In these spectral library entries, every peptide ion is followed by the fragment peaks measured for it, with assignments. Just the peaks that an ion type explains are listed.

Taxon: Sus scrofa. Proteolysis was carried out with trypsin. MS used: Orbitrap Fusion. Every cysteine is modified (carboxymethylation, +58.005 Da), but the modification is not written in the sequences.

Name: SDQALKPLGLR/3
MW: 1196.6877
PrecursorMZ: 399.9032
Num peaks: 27
157.134 29 internal AL-CO
175.072 13 a2
175.119 12 y1
185.129 6 internal AL
200.104 6 internal QA
203.067 13 b2
242.187 8 internal LK
244.093 5 internal DQ
278.185 12 y5++
288.203 5 y2
313.188 2 internal QAL
315.131 5 internal DQA
331.126 3 b3
333.721 3 y6-NH3++
342.233 11 y6++
345.225 17 y3
402.163 5 b4
434.294 5 y8++
458.309 13 y4
489.812 21 y9-NH3++
498.321 4 y9++
538.332 4 y5-NH3
555.362 100 y5
555.837 5 y10++
683.456 13 y6
796.539 9 y7
867.577 3 y8
How sure: 99%

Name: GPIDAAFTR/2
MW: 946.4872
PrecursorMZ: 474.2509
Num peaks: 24
120.081 11 imm. F
127.087 52 a2
155.082 48 b2
175.119 12 y1
183.150 9 internal PI-CO
201.124 4 internal ID-CO
211.145 3 internal PI
229.118 3 internal ID
240.171 7 a3
250.155 2 b3-H2O
258.110 3 internal DAA
259.140 4 y2-NH3
268.167 6 b3
276.167 3 y2
326.172 6 internal PID
383.194 9 b4
423.235 10 y3
445.741 6 y8++
465.249 2 precursor-H2O++
494.273 22 y4
565.310 50 y5
654.331 5 b7-H2O
680.336 100 y6
793.419 30 y7
How sure: 99%

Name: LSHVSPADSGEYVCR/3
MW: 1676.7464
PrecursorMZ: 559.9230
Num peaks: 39
175.119 12 y1
187.071 9 internal AD
201.124 4 b2
274.104 5 internal ADS
284.125 9 internal PAD
299.637 8 y4++
302.166 6 b6-H2O++
311.172 9 b6++
319.108 5 y2-NH3
324.169 3 internal SHV
336.134 30 y2
338.183 15 b3
395.199 3 b8-H2O++
404.203 8 b8++
409.257 4 a4
411.198 4 internal SHVS
435.203 45 y3
437.251 15 b4
438.715 6 b9-H2O++
447.721 6 b9++
467.226 7 b10-H2O++
506.272 16 b5-H2O
524.284 26 b5
598.267 100 y4
692.372 17 b7
709.302 7 y5-H2O
727.309 32 y5
784.330 50 y6
789.382 4 b8-H2O
807.401 23 b8
871.363 25 y7
876.429 6 b9-H2O
894.430 6 b9
933.439 8 b10-H2O
951.449 12 b10
968.373 6 y8-H2O
986.387 17 y8
1062.485 6 b11-H2O
1080.493 16 b11
How sure: 99%

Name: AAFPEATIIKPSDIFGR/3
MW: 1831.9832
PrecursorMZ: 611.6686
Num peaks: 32
199.107 5 internal PE-CO
217.133 4 internal FP-CO
227.102 7 internal PE
242.186 2 internal IK
245.128 12 internal FP
290.150 6 b3
298.139 10 internal PEA
379.210 3 y3
396.206 14 y7++
399.187 8 internal PEAT
460.254 7 y8++
492.294 9 y4
512.271 12 internal PEATI
515.288 49 y14+++
564.311 16 y15+++
573.338 3 y10++
623.862 9 y11++
625.357 8 internal PEATII
659.379 21 y12++
694.351 4 y6
714.890 2 y13-H2O++
723.901 20 y13++
724.403 20 y13++ iso1
763.423 4 y14-H2O++
772.427 100 y14++
791.404 62 y7
845.961 17 y15++
846.462 21 y15++ iso1
919.498 25 y8
1032.583 21 y9
1145.668 6 y10
1317.752 3 y12
How sure: 99%